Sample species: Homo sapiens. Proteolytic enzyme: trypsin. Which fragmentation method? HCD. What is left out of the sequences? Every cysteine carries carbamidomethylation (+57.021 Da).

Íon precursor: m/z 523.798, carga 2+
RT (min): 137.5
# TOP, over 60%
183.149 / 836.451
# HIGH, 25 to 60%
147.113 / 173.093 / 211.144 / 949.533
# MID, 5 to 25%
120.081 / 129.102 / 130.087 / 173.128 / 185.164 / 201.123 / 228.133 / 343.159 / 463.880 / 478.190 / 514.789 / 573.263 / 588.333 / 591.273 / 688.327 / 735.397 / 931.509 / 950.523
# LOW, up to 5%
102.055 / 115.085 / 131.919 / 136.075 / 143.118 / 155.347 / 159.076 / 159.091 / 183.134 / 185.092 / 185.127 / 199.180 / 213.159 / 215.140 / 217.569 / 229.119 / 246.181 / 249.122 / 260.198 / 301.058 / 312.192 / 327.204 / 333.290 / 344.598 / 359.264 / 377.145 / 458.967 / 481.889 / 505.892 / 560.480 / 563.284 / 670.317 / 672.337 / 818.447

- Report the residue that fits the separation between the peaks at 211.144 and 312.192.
  For a gap of 101.048, the match is threonine (T), with residue mass 101.048.

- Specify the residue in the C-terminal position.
  Lysine (K).

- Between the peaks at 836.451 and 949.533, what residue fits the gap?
  The spacing of 113.082 matches leucine or isoleucine (L/I), whose residue mass is 113.084.

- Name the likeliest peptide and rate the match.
  PLTFNDLVK
Est. probability: 99%
Alternative assignments: none

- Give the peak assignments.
  Imm-F = 120.081, y1-H2O = 129.102, y1-NH3 = 130.087, y1 = 147.113, a2 = 183.149, int. LV-CO = 185.164, int. DL-CO = 201.123, b2 = 211.144, int. LV = 213.159, int. LT = 215.140, int. DL = 229.119, y2 = 246.181, int. TF = 249.122, b3 = 312.192, int. NDL = 343.159, y3 = 359.264, int. FND = 377.145, int. TFND = 478.190, precursor-H2O 2+ = 514.789, y5 = 588.333, b6-H2O = 670.317, b6 = 688.327, y6 = 735.397, y7-H2O = 818.447, y7 = 836.451, y8 = 949.533

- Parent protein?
  Transmembrane protease serine 2 (TMPRSS2, O15393), residues 354 to 362.